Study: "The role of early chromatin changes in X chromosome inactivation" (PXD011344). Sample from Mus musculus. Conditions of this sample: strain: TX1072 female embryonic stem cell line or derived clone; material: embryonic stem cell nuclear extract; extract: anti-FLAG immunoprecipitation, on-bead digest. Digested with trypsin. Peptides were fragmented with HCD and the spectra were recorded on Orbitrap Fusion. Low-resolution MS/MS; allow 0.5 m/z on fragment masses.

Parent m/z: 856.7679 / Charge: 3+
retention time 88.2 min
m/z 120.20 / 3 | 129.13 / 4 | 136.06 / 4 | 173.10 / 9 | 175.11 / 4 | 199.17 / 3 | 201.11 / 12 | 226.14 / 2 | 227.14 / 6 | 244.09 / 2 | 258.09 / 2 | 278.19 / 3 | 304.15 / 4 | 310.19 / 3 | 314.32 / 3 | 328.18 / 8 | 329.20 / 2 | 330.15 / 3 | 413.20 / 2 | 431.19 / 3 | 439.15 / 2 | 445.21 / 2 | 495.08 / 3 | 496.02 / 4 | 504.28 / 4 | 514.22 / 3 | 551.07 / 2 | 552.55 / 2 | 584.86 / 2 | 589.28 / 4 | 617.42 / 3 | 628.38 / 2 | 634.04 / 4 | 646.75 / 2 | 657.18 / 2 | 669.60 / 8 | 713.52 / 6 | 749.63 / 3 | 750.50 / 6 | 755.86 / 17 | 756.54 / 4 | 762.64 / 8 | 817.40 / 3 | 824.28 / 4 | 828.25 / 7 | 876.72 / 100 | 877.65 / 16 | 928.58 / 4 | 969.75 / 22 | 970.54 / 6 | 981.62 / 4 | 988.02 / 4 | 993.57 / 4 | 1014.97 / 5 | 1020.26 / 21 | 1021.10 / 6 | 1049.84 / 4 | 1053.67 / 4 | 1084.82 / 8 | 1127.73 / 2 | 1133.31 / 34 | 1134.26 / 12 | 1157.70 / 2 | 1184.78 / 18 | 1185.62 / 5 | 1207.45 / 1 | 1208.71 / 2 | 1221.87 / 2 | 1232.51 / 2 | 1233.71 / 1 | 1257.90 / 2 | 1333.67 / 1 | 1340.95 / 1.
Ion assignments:
- y1 +R, 175.11
- y7, 713.52
- y10 +PQD, 1053.67
- y12++ +GR, 634.04
- y13++ +A, 669.60
- y14++ +W, 762.64
- y16++ +PM, 876.72
- y17++ +W, 969.75
- y18++ +T, 1020.26
- y19++ +E, 1084.82
- y20++ +P, 1133.31
- y20+++, 755.86
- y21++ +C, 1184.78
- b2 +SL, 201.11
- b3 +C, 304.15
- b7, 817.40
- b16++, 928.58
- a2, 173.10
Candidate sequences:
* SLCPETWPMWAGRPQDGVAVLVR - 99%
Modified residues: none
Chemical formula: C115H178N32O31S2
Explained intensity: 59%
Bonds covered: 12 of 22
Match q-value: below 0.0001
Organism: Mus musculus
Stretches of unproven order: S1-L2, P8-M9, G12-R13, P14-D16, G17-V22